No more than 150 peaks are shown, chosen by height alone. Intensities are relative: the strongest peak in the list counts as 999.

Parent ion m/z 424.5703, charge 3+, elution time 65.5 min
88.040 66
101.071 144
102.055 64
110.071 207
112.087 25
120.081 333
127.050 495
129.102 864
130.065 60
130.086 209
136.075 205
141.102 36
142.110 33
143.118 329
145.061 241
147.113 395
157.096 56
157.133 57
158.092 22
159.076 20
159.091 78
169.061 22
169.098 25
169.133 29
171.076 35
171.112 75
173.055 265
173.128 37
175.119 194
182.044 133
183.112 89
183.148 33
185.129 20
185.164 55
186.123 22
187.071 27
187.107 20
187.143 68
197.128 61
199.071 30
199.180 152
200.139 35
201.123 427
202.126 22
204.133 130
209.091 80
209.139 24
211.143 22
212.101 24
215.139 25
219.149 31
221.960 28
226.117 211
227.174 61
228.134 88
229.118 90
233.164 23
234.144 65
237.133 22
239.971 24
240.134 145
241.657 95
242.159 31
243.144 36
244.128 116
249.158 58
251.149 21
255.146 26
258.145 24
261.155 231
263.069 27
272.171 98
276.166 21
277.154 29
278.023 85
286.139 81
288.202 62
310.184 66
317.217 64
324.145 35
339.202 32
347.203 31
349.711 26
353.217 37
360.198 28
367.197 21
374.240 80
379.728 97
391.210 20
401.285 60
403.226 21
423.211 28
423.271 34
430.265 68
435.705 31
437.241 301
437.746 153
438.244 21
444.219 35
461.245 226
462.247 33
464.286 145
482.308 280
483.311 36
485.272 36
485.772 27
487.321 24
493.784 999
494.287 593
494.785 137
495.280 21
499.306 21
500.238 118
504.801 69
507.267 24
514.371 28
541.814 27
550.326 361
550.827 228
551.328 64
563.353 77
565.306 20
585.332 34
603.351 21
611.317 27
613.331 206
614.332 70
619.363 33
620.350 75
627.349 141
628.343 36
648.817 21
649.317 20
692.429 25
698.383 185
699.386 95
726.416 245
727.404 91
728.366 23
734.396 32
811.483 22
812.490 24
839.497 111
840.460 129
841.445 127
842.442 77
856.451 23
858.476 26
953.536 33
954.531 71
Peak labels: 147.113 = y1 +K | 261.155 = y2 +N | 374.240 = y3 +L | 487.321 = y4 +I | 379.728 = y6^2 +RD | 437.241 = y7^2 +D | 493.784 = y8^2 +L | 550.326 = y9^2 +I | 173.055 = b2 +GD | 286.139 = b3 +I | 129.102 = y1-18 | 130.086 = y1-17 | 243.144 = y2-18 | 244.128 = y2-17 | 856.451 = y7-17 | 485.272 = y8-17^2 | 541.814 = y9-17^2 | 145.061 = a2 | 258.145 = a3 | 88.040 = immonium D | 112.087 = immonium R-17 | 437.746 = y7^2+i | 438.244 = y7^2+2i | 485.772 = y8-17^2+i | 494.287 = y8^2+i | 494.785 = y8^2+2i | 550.827 = y9^2+i | 551.328 = y9^2+2i
Ranked matches: {"GDILDRDILNK": "near certain"}
Modifications: none | Elemental formula: C54H94N16O19 | Intensity explained: 39% | Bonds covered: 8 of 10 | Observed mass: 1270.689 Da

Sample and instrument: enzyme=trypsin.